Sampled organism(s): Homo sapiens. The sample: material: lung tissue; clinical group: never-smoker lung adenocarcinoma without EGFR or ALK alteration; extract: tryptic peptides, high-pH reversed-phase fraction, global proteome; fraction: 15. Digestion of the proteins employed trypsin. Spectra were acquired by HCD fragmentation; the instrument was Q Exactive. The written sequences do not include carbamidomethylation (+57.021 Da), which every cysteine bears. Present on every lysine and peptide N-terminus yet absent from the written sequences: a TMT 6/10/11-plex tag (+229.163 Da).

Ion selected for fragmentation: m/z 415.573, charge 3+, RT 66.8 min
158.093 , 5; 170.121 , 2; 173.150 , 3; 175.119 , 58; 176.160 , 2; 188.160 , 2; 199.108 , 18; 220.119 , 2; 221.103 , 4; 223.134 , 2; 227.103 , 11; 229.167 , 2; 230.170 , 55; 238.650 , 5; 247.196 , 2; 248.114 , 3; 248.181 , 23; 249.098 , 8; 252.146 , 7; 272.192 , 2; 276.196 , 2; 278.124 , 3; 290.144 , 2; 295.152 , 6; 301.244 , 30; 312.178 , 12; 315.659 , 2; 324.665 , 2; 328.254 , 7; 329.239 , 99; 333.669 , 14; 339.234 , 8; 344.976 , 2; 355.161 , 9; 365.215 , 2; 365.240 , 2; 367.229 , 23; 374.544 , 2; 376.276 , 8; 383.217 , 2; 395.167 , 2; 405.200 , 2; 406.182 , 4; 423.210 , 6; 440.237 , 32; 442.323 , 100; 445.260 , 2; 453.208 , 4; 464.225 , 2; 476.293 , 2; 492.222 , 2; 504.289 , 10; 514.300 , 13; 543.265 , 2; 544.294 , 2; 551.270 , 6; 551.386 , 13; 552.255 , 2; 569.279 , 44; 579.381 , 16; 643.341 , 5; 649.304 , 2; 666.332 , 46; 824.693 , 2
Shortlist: {"VLHPEQHR": "99%"}
PTMs: only the fixed ones; Explained intensity: 76%; Source protein: DNA (cytosine-5)-methyltransferase 1 (DNMT1, P26358); Position in protein: 1539-1546; Organism: Homo sapiens; Neutral mass: 1243.697 Da; Order taken from the database: none
Ion assignments:
158.093	y1-NH3
175.119	y1
199.108	internal-PE-CO
227.103	internal-PE
230.170	whole tag
295.152	y2-NH3
301.244	a1
312.178	y2
324.665	y5-H2O 2+
329.239	b1
333.669	y5 2+
355.161	internal-PEQ
395.167	internal-EQH
423.210	y3-NH3
440.237	y3
442.323	b2
492.222	internal-HPEQ
551.270	y4-H2O
551.386	a3
552.255	y4-NH3
569.279	y4
579.381	b3
649.304	y5-NH3
666.332	y5